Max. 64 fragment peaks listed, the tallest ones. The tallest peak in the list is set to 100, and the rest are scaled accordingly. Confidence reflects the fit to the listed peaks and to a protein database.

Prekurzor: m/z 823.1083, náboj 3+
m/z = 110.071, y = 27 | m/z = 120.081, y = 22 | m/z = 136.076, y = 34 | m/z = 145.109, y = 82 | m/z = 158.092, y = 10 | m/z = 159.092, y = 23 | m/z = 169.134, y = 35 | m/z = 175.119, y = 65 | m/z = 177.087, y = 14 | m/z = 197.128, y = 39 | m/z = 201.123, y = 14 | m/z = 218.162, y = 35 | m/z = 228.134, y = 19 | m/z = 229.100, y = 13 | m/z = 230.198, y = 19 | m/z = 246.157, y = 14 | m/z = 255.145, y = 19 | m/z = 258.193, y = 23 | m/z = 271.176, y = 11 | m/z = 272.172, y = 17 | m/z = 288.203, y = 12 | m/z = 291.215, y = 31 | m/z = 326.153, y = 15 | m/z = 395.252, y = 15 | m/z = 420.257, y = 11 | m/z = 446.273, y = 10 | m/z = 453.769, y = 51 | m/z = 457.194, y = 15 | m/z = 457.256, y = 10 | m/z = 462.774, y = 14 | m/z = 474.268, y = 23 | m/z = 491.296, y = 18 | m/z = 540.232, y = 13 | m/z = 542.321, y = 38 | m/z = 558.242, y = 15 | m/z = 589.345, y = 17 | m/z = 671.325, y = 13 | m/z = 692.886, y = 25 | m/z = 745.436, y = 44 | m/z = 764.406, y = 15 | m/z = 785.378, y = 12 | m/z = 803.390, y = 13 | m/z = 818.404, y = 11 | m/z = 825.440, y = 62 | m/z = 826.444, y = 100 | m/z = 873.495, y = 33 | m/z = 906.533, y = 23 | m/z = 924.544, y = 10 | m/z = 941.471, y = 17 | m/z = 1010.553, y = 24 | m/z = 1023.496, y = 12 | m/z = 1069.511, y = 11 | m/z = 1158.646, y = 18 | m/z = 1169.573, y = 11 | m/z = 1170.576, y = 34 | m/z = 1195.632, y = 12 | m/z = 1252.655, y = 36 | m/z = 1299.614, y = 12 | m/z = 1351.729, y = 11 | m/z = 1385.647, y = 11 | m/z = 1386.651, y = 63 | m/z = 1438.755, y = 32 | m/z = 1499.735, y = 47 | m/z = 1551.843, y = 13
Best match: (+144.10)-TPPMMTLISVGGQHQGVFGLPR (very strong)
Calculated monoisotopic mass: 2466.2997 Da
Share of listed intensity explained: 38%
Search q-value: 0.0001
Protein's organism: Mus musculus
Measured neutral mass: 2466.303 Da
Specificity: one end was not made by the enzyme
Residues the ladder does not order: P2-T6, G12-Q13, G16-V17, F18-L20
Ion assignments: 175.119 y(1), 272.172 y(2), 589.345 y(5), 745.436 y(7), 873.495 y(8), 1010.553 y(9), 1195.632 y(11), 1252.655 y(12), 1351.729 y(13), 1438.755 y(14), 1551.843 y(15), 246.157 b(1), 803.390 b(6), 158.092 y(1)-NH3, 255.145 y(2)-NH3, 785.378 b(6)-H2O, 218.162 a(1), 326.153 PPM internal, 457.194 PPMM internal, 558.242 PPMMT internal, 671.325 PPMMTL internal, 110.071 immonium H, 120.081 immonium F, 145.109 intact tag

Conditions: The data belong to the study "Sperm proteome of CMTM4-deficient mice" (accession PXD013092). The sample under study is from Mus musculus. Recorded for this sample: material: sperm; itraq mix: Cmtm4 knockout and wild type. For digestion, trypsin was used. MS used: Q Exactive.